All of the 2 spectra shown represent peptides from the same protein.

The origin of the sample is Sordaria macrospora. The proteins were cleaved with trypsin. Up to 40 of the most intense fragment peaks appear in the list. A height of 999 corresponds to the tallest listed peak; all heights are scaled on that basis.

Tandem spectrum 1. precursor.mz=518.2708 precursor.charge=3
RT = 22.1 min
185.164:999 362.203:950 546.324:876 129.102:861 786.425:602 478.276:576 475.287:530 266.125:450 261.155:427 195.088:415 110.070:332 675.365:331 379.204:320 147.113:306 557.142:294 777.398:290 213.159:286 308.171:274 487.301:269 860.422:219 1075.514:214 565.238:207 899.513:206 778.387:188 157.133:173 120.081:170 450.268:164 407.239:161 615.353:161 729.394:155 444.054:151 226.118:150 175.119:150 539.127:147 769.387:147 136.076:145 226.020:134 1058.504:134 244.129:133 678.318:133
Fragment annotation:
147.11: y1+ +K
261.16: y2+ +N
362.20: y3+ +T
475.29: y4+ +I
546.32: y5+ +A
675.37: y6+ +E
213.16: b2+ +VL
407.24: b4+ +GH
478.28: b5+ +A
129.10: y1-H2O+
244.13: y2-NH3+
1058.50: y10-NH3+
860.42: b9-H2O+
185.16: a2+
195.09: int(GH)
266.13: int(GHA)
308.17: int(LGH)
110.07: immonium H
Candidate sequences: {"VLGHAPSDTEAITNK": "99%"}

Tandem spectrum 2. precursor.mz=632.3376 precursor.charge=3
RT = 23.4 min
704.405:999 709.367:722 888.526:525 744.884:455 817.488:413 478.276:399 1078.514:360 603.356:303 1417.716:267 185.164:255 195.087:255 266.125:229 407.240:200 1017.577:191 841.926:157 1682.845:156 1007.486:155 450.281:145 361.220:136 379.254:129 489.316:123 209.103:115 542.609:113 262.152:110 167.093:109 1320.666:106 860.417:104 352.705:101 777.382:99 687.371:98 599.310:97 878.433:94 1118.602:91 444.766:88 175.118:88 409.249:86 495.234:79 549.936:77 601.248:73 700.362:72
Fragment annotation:
175.12: y1+ +R
262.15: y2+ +S
361.22: y3+ +V
489.32: y4+ +K
603.36: y5+ +N
704.41: y6+ +T
352.71: y6++
817.49: y7+ +I
409.25: y7++
888.53: y8+ +A
444.77: y8++
1017.58: y9+ +E
1118.60: y10+ +T
1320.67: y12+ +SD
1417.72: y13+ +P
709.37: y13++
744.88: y14++ +A
542.61: y15+++ +H
1682.85: y16+ +G
841.93: y16++
599.31: y17+++ +L
407.24: b4+
478.28: b5+ +A
777.38: b8+ +PSD
878.43: b9+ +T
1007.49: b10+ +E
1078.51: b11+ +A
687.37: y6-NH3+
700.36: y13-H2O++
860.42: b9-H2O+
495.23: b10-H2O++
185.16: a2+
450.28: a5+
167.09: int(GH-CO)
195.09: int(GH)
209.10: int(HA)
266.13: int(GHA)
601.25: int(PSDTEA)
Candidate sequences: {"VLGHAPSDTEAITNKVSR": "99%"}

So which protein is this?
asparagine--tRNA ligase (SMACR_02218, A0A8S8ZUV0).

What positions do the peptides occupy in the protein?
VLGHAPSDTEAITNK (233-247), VLGHAPSDTEAITNKVSR (233-250).

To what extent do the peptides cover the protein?
18 of 580 amino acid residues (3%).